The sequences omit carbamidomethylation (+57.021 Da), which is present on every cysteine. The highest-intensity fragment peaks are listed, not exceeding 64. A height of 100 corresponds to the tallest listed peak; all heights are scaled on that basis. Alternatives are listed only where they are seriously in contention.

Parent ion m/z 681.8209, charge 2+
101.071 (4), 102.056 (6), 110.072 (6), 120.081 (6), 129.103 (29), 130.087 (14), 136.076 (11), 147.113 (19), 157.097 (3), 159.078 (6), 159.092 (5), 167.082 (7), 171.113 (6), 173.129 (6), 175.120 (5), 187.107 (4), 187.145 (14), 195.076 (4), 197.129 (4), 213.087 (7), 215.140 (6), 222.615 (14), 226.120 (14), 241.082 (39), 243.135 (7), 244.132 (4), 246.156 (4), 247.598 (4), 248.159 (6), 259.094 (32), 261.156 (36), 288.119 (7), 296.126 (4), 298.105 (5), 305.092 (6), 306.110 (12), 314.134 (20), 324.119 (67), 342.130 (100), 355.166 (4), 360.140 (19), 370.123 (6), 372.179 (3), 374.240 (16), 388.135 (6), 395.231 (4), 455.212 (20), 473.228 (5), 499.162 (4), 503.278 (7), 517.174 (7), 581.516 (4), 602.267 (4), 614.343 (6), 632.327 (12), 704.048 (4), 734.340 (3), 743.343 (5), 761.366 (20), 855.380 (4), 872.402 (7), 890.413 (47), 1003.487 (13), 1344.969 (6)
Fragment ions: y1 +K 147.113; y2 +N 261.156; y3 +L 374.240; y4 +E 503.278; y5 +E 632.327; y6 +E 761.366; y7 +E 890.413; y8 +I 1003.487; b2 +(+27.99)-ET 259.094; b3 +T 360.140; b4 +I 473.228; b5 +E 602.267; y1-H2O 129.103; y1-NH3 130.087; y2-NH3 244.132; y6-H2O^2+ 372.179; y7-H2O 872.402; b2-H2O 241.082; b3-H2O 342.130; b4-H2O 455.212; internal TI-CO 187.145; internal TI-H2O 197.129; internal TI 215.140; internal IE 243.135; internal EEE-H2O 370.123; internal EEE 388.135; internal EEEE 517.174; immonium E 102.056
Leading candidate: (+27.99)-ETTIEEEELNK [good]
Modified residues: formylation on the N-terminus | From protein: Histidine kinase/HSP90-like ATPase domain-containing protein (SMACR_04445, A0A8S8ZWW4) | Protein positions: 261-271 | Organism: Sordaria macrospora

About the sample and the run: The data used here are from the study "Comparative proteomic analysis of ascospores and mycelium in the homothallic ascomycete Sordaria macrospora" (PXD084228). Sample species: Sordaria macrospora. Conditions of this sample: genotype: wild type; medium: SWG medium. Proteolysis was carried out with trypsin. Note that the data were acquired on Q Exactive HF with HCD fragmentation.